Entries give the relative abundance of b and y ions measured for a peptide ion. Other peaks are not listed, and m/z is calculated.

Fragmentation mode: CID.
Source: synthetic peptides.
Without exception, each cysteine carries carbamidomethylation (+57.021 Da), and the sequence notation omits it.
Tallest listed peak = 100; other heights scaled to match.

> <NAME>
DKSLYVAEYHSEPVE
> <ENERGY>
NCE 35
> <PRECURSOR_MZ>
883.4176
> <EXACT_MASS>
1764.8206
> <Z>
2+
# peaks
247.129(1) (y2)
331.161(2) (b3)
344.182(37) (y3)
389.211(1) (b7²⁺)
444.245(7) (b4)
473.224(4) (y4)
495.214(1) (y8²⁺)
535.264(1) (b9²⁺)
560.256(4) (y5)
580.267(1) (y10²⁺)
603.793(1) (b10²⁺)
607.309(15) (b5)
647.309(2) (b11²⁺)
697.315(25) (y6)
706.377(35) (b6)
711.830(14) (b12²⁺)
718.341(5) (y12²⁺)
760.357(23) (b13²⁺)
761.857(2) (y13²⁺)
777.414(24) (b7)
809.891(67) (b14²⁺)
825.904(42) (y14²⁺)
860.378(42) (y7)
906.457(19) (b8)
989.421(30) (y8)
1060.458(78) (y9)
1069.520(19) (b9)
1159.527(48) (y10)
1206.579(25) (b10)
1293.611(10) (b11)
1322.590(38) (y11)
1422.654(100) (b12)
1435.674(9) (y12)
1519.706(1) (b13)
1522.706(20) (y13)
1618.775(1) (b14)
1650.801(1) (y14)

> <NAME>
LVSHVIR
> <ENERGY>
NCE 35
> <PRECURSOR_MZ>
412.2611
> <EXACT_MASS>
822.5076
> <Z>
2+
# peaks
175.119(6) (y1)
213.160(16) (b2)
219.129(1) (b4²⁺)
262.669(12) (y4²⁺)
288.203(9) (y2)
300.192(4) (b3)
306.185(97) (y5²⁺)
325.205(1) (b6²⁺)
355.719(20) (y6²⁺)
387.271(14) (y3)
437.251(3) (b4)
524.330(11) (y4)
536.319(6) (b5)
611.362(100) (y5)
649.403(6) (b6)
710.431(18) (y6)

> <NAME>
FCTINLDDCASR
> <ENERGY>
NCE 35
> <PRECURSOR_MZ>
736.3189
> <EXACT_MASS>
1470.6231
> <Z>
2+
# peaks
262.151(4) (y2)
308.106(21) (b2)
333.188(4) (y3)
409.154(10) (b3)
493.219(19) (y4)
522.238(8) (b4)
582.769(1) (y10²⁺)
608.246(25) (y5)
636.281(10) (b5)
662.785(11) (y11²⁺)
723.273(80) (y6)
749.365(11) (b6)
836.357(41) (y7)
864.392(9) (b7)
950.400(100) (y8)
979.419(9) (b8)
1063.484(34) (y9)
1139.450(2) (b9)
1164.531(80) (y10)
1210.487(3) (b10)
1297.519(3) (b11)
1324.562(1) (y11)

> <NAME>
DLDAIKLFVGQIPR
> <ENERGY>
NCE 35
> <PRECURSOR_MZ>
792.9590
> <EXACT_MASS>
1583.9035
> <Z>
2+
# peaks
229.118(3) (b2)
272.172(11) (y2)
344.145(23) (b3)
385.226(6) (b7²⁺)
385.256(6) (y3)
415.182(39) (b4)
458.761(1) (b8²⁺)
465.282(1) (y8²⁺)
508.295(1) (b9²⁺)
513.314(7) (y4)
528.266(22) (b5)
529.329(20) (y9²⁺)
570.336(52) (y5)
585.872(6) (y10²⁺)
621.390(15) (y11²⁺)
656.361(4) (b6)
657.377(2) (b12²⁺)
669.404(39) (y6)
678.904(10) (y12²⁺)
705.903(1) (b13²⁺)
735.446(28) (y13²⁺)
769.445(34) (b7)
816.473(92) (y7)
916.514(11) (b8)
929.557(100) (y8)
1015.582(11) (b9)
1057.652(73) (y9)
1072.604(3) (b10)
1170.736(10) (y10)
1200.662(4) (b11)
1241.773(2) (y11)
1313.746(11) (b12)
1356.800(2) (y12)
1410.799(1) (b13)

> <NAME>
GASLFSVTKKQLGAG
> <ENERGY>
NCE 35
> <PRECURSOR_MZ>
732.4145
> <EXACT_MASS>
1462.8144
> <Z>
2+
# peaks
216.098(4) (b3)
317.182(7) (y4)
329.182(8) (b4)
351.219(1) (y7²⁺)
401.743(2) (y8²⁺)
445.241(9) (y5)
446.250(3) (b9²⁺)
451.277(4) (y9²⁺)
476.250(13) (b5)
494.793(15) (y10²⁺)
510.298(3) (b10²⁺)
563.282(9) (b6)
568.327(31) (y11²⁺)
573.336(60) (y6)
574.327(31) (b11²⁺)
624.869(30) (y12²⁺)
630.869(57) (b12²⁺)
659.380(27) (b13²⁺)
662.351(11) (b7)
668.385(46) (y13²⁺)
694.898(31) (b14²⁺)
701.430(44) (y7)
703.904(6) (y14²⁺)
763.398(6) (b8)
802.478(100) (y8)
891.493(17) (b9)
901.547(44) (y9)
988.579(98) (y10)
1019.588(32) (b10)
1135.647(48) (y11)
1147.647(22) (b11)
1248.731(1) (y12)
1260.731(4) (b12)
1317.753(1) (b13)
1335.763(1) (y13)

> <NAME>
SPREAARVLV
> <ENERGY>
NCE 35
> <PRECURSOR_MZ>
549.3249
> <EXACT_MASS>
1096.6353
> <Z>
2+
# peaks
185.092(6) (b2)
231.170(11) (y2)
271.140(1) (b5²⁺)
279.192(1) (y5²⁺)
330.239(2) (y3)
341.193(14) (b3)
379.232(1) (y7²⁺)
384.709(100) (b7²⁺)
434.243(34) (b8²⁺)
457.283(57) (y8²⁺)
470.236(18) (b4)
486.340(8) (y4)
490.785(94) (b9²⁺)
505.809(26) (y9²⁺)
557.377(10) (y5)
612.310(13) (b6)
628.414(38) (y6)
757.457(60) (y7)
768.411(2) (b7)
867.480(1) (b8)
913.558(1) (y8)
980.564(1) (b9)

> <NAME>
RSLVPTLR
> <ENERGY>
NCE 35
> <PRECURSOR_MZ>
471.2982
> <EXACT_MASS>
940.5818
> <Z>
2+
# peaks
175.119(71) (y1)
243.655(1) (y4²⁺)
244.140(7) (b2)
277.176(1) (b5²⁺)
288.203(7) (y2)
327.700(2) (b6²⁺)
349.732(2) (y6²⁺)
357.224(10) (b3)
384.242(3) (b7²⁺)
389.251(3) (y3)
393.248(1) (y7²⁺)
456.293(100) (b4)
486.303(33) (y4)
553.346(3) (b5)
585.372(17) (y5)
654.393(36) (b6)
698.456(26) (y6)
767.477(86) (b7)
785.488(81) (y7)

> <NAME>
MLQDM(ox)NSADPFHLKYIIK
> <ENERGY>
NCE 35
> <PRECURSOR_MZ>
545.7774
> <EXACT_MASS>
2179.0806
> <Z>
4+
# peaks
187.144(2) (y3²⁺)
222.151(1) (y5³⁺)
245.132(13) (b2)
260.197(2) (y2)
305.532(1) (y7³⁺)
354.555(2) (y8³⁺)
373.190(5) (b3)
373.281(5) (y3)
386.906(5) (y9³⁺)
389.265(4) (y6²⁺)
425.248(3) (y10³⁺)
448.927(4) (y11³⁺)
477.938(11) (y12³⁺)
488.217(12) (b4)
515.952(13) (y13³⁺)
531.329(20) (y8²⁺)
564.964(4) (y14³⁺)
579.855(51) (y9²⁺)
603.276(2) (b15³⁺)
603.306(2) (y15³⁺)
635.253(16) (b5)
637.369(37) (y10²⁺)
640.971(41) (b16³⁺)
645.993(28) (y16³⁺)
664.439(3) (y5)
672.887(100) (y11²⁺)
678.666(24) (b17³⁺)
683.687(9) (y17³⁺)
702.290(9) (b12²⁺)
716.403(23) (y12²⁺)
749.296(5) (b6)
773.425(10) (y13²⁺)
777.523(1) (y6)
836.328(3) (b7)
904.411(1) (b15²⁺)
904.456(1) (y15²⁺)
907.365(1) (b8)
914.582(1) (y7)
1017.495(1) (b17²⁺)
1022.392(1) (b9)
1025.027(1) (y17²⁺)
1344.767(1) (y11)

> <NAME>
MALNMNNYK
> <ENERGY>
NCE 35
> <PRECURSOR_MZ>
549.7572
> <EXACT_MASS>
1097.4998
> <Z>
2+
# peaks
203.085(35) (b2)
269.635(1) (y4²⁺)
310.176(12) (y2)
316.169(30) (b3)
335.155(1) (y5²⁺)
392.176(1) (y6²⁺)
424.219(10) (y3)
430.212(14) (b4)
448.718(53) (y7²⁺)
484.237(10) (y8²⁺)
538.262(49) (y4)
561.252(7) (b5)
669.302(49) (y5)
675.295(3) (b6)
783.345(100) (y6)
789.338(5) (b7)
896.429(97) (y7)
952.402(4) (b8)
967.467(25) (y8)

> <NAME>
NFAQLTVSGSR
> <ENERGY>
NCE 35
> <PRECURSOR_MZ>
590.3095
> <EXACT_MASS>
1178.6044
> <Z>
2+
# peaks
175.119(3) (y1)
253.140(1) (y5²⁺)
262.119(46) (b2)
262.151(46) (y2)
319.172(33) (y3)
333.156(36) (b3)
360.206(1) (y7²⁺)
406.204(64) (y4)
424.235(1) (y8²⁺)
459.754(8) (y9²⁺)
461.214(19) (b4)
505.273(36) (y5)
533.288(12) (y10²⁺)
574.298(40) (b5)
606.321(79) (y6)
675.346(17) (b6)
719.405(65) (y7)
774.414(18) (b7)
847.463(64) (y8)
861.446(19) (b8)
918.468(100) (b9)
918.500(100) (y9)
1005.500(3) (b10)
1065.569(1) (y10)

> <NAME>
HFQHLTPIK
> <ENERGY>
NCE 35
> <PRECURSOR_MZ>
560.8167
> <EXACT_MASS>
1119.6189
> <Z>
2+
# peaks
260.197(7) (y2)
275.630(2) (b4²⁺)
285.135(73) (b2)
286.194(8) (y5²⁺)
332.172(2) (b5²⁺)
354.724(5) (y6²⁺)
357.250(96) (y3)
382.696(9) (b6²⁺)
413.193(12) (b3)
431.222(28) (b7²⁺)
458.297(51) (y4)
487.764(23) (b8²⁺)
492.287(43) (y8²⁺)
550.252(16) (b4)
571.381(12) (y5)
663.336(52) (b5)
708.440(52) (y6)
764.384(89) (b6)
836.499(100) (y7)
861.437(3) (b7)
974.521(48) (b8)
983.567(60) (y8)

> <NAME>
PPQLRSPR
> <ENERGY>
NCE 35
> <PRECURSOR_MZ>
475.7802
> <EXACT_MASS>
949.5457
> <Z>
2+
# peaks
175.119(13) (y1)
195.113(4) (b2)
258.156(2) (y4²⁺)
272.172(10) (y2)
296.682(1) (b5²⁺)
323.171(7) (b3)
340.198(6) (b6²⁺)
359.204(16) (y3)
378.727(19) (y6²⁺)
388.724(5) (b7²⁺)
427.254(100) (y7²⁺)
436.255(6) (b4)
515.305(3) (y4)
592.357(11) (b5)
628.389(5) (y5)
679.389(7) (b6)
756.448(4) (y6)
776.441(9) (b7)
853.500(6) (y7)

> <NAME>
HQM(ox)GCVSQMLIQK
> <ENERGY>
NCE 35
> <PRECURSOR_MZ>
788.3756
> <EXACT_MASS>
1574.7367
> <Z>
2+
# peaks
266.125(22) (b2)
275.171(20) (y2)
365.144(3) (b6²⁺)
380.723(2) (y6²⁺)
388.255(32) (y3)
408.660(1) (b7²⁺)
413.160(4) (b3)
424.239(1) (y7²⁺)
470.182(5) (b4)
472.689(5) (b8²⁺)
501.340(25) (y4)
538.210(39) (b9²⁺)
553.788(2) (y9²⁺)
582.299(3) (y10²⁺)
594.752(23) (b10²⁺)
630.212(12) (b5)
632.380(25) (y5)
651.294(12) (b11²⁺)
715.323(6) (b12²⁺)
719.846(53) (y12²⁺)
729.281(34) (b6)
760.439(26) (y6)
816.313(9) (b7)
847.471(59) (y7)
944.371(30) (b8)
946.539(22) (y8)
1075.412(45) (b9)
1106.570(9) (y9)
1163.591(55) (y10)
1188.496(64) (b10)
1301.580(100) (b11)
1310.627(86) (y11)
1429.638(28) (b12)
1438.685(8) (y12)